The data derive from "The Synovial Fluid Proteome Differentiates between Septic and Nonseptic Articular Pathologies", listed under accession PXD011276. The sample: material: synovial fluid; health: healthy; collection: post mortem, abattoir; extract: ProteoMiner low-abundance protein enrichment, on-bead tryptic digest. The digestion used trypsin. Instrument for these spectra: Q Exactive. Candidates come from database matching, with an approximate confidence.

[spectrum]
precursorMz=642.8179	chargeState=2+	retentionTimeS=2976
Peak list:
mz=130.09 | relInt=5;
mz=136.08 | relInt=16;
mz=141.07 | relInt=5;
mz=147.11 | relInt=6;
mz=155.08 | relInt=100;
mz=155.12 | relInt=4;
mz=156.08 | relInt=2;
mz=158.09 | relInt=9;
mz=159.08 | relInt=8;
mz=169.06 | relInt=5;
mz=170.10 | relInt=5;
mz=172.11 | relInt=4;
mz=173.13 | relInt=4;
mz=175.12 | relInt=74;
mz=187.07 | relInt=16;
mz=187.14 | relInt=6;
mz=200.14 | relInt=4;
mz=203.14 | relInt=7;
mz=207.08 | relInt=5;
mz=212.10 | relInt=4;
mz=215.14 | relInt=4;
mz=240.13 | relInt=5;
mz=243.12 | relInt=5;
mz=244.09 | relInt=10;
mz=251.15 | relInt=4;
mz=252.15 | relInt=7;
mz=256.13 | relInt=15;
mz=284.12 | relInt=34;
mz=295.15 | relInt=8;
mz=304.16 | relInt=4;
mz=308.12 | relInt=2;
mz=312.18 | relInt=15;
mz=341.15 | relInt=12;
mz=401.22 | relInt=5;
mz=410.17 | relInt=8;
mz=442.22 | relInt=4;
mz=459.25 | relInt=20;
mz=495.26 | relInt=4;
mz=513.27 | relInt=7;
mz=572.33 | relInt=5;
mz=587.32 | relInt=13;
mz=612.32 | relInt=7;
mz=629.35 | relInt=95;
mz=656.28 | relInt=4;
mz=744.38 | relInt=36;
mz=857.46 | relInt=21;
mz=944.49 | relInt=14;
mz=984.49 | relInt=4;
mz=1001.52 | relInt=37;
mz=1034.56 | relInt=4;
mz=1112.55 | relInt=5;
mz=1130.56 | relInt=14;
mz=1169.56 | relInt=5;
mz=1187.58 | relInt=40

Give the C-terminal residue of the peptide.
Arginine (R)

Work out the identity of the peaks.
175.12	y1
312.18	y2
459.25	y3
572.33	y4
629.35	y5
744.38	y6
857.46	y7
944.49	y8
1001.52	y9
1130.56	y10
1187.58	y11
155.08	b2
284.12	b3
341.15	b4
656.28	b7
158.09	y1-NH3
295.15	y2-NH3
442.22	y3-NH3
612.32	y5-NH3
984.49	y9-NH3
1112.55	y10-H2O
1169.56	y11-H2O
410.17	b5-H2O
256.13	a3
159.08	GE-CO internal
169.06	GE-H2O internal
187.07	GE internal
244.09	GEG internal

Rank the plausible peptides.
- PGEGSLDGLFHR (prob. 99%)